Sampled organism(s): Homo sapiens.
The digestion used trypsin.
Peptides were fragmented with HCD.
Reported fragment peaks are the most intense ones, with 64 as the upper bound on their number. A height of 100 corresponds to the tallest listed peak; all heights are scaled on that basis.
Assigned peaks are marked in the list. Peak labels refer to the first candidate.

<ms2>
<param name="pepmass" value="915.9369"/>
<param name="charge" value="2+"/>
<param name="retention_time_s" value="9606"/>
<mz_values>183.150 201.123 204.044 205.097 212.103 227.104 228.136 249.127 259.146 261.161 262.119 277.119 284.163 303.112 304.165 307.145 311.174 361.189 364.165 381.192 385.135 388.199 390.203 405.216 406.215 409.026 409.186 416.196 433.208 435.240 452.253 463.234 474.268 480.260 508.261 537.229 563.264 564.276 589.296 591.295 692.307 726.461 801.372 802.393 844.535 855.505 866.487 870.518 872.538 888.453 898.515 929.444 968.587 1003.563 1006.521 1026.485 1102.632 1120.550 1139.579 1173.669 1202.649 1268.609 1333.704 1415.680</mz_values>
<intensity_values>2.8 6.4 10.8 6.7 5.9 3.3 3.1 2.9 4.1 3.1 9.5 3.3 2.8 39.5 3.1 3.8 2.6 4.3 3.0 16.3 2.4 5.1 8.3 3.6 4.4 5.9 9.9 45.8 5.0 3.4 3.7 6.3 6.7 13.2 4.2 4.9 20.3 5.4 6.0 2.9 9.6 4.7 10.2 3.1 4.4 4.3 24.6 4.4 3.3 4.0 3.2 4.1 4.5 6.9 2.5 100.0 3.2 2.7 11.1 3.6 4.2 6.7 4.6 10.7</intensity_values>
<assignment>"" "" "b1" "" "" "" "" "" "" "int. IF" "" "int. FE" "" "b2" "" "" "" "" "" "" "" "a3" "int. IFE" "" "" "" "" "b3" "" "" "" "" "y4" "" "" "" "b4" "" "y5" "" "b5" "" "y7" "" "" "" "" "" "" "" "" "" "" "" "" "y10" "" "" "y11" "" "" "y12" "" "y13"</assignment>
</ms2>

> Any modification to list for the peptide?
Yes. Present: carbamylation on the N-terminus and carbamidomethylation on C1.

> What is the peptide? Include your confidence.
(+43.01)-C(+57.02)VIFEIPGAPDDEAVR
Estimated confidence: 99%